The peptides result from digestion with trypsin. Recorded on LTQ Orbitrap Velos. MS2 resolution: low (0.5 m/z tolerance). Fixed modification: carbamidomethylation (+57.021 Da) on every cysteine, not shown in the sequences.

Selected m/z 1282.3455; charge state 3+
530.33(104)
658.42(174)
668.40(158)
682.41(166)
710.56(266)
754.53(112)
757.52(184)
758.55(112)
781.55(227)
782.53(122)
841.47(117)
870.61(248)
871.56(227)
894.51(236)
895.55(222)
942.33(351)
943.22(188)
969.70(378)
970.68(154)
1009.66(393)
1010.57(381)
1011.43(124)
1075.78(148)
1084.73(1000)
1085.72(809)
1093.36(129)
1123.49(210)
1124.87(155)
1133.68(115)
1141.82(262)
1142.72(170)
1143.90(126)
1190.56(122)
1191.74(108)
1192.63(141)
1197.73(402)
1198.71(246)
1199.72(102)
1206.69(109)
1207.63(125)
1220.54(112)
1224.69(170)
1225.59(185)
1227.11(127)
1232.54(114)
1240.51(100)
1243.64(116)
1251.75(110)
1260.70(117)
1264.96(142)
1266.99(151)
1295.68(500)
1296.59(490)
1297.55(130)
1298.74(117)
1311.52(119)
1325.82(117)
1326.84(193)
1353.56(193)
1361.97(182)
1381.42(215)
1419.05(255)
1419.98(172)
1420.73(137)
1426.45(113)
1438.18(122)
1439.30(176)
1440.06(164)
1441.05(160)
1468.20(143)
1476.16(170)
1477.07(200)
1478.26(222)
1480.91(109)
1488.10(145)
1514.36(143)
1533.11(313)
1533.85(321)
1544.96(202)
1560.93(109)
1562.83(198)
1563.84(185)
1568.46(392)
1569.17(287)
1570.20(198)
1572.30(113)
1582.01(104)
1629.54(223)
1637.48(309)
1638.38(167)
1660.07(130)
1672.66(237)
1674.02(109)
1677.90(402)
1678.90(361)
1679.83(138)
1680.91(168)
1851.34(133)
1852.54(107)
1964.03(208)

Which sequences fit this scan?
LGFAIAHALDNTAPAVDGIDSDLQNKIDVIVQALAGAK
Posterior probability: 99%
Could also be: none found

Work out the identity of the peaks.
mz,ion
1084.73,y11+
1085.72,y11+ M+1
1295.68,b13+
1296.59,b13+ M+1
1197.73,y12+
1677.90,b17+
1009.66,b10+
1568.46,y31++
969.70,y10+
1678.90,b17+ M+1
942.33,y18++
1533.11,y30++
710.56,b7+
1419.05,y28++
870.61,y9+
1198.71,y12+ M+1
1672.66,y33++
894.51,b9+
781.55,b8+
1381.42,b27++
1544.96,b30++ or b16-H2O+
1562.83,b16+
1563.84,b16+ M+1
757.52,y8+
1361.97,y27++
658.42,y7+
1224.69,b12+
970.68,y10+ M+1
1207.63,b12-NH3+
782.53,b8+ M+1
1311.52,y26++
1325.82,y13+
1260.70,b25++
758.55,y8+ M+1
1251.75,b25-H2O++
1206.69,b12-H2O+
530.33,y6+

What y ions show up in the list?
y6, y7, y8, y9, y10, y11, y12, y13, y18, y26, y27, y28, y30, y31 and y33.

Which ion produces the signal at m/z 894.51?
The ion at m/z 894.51 is b9+, corresponding to the first 9 residues (LGFAIAHAL), charge 1+.

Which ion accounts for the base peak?
m/z: 1084.73 | Ion: y11+ | Description: the last 11 residues (DVIVQALAGAK), charge 1+

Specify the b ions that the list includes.
b7, b8, b9, b10, b12, b13, b16, b17, b25 and b27.